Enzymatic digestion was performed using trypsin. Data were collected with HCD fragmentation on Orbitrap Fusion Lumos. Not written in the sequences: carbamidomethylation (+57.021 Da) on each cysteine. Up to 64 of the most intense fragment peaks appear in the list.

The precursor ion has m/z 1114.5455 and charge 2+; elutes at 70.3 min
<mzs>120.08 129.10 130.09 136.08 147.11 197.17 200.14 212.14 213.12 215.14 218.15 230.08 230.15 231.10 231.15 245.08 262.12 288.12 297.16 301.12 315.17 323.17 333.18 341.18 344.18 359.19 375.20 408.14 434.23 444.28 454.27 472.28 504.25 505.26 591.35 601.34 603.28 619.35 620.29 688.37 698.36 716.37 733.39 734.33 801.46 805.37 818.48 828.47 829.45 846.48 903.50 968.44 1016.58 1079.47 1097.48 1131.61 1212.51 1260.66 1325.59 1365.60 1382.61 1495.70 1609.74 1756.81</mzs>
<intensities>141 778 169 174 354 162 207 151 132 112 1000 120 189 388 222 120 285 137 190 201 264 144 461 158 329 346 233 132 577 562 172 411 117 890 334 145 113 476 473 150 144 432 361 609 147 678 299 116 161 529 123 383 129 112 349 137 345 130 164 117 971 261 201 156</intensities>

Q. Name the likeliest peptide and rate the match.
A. KTEIFNIGLDEYANDATDAK
How sure: 99%

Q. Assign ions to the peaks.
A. y2 218.15, y13 1382.61, y5 505.26, y1-H2O 129.10, y8 805.37, y7 734.33, y4 434.23, a4 444.28, b7 846.48, b5 619.35, y6 620.29, y3 333.18, b6-NH3 716.37, b4 472.28, int TE 231.10, y9 968.44, b6 733.39, y1 147.11, y10 1097.48, b3 359.19, y11 1212.51, a5 591.35, int TEI 344.18, a7 818.48, int FN 262.12, y3-H2O 315.17, y14 1495.70, int IFN 375.20, y2-H2O 200.14, int AND 301.12, y15 1609.74, b2 230.15, Y immonium 136.08, b4-H2O 454.27, y1-NH3 130.09, y12 1325.59, b7-NH3 829.45, b3-H2O 341.18, y16 1756.81, b2-H2O 212.14, b5-H2O 601.34, F immonium 120.08, b10 1131.61, int DAT 288.12, b2-NH3 213.12, int DEY 408.14, b11 1260.66, b9 1016.58, b8 903.50, int ND 230.08, int DE 245.08, y13-NH3 1365.60, int EIFN 504.25, b7-H2O 828.47, y10-H2O 1079.47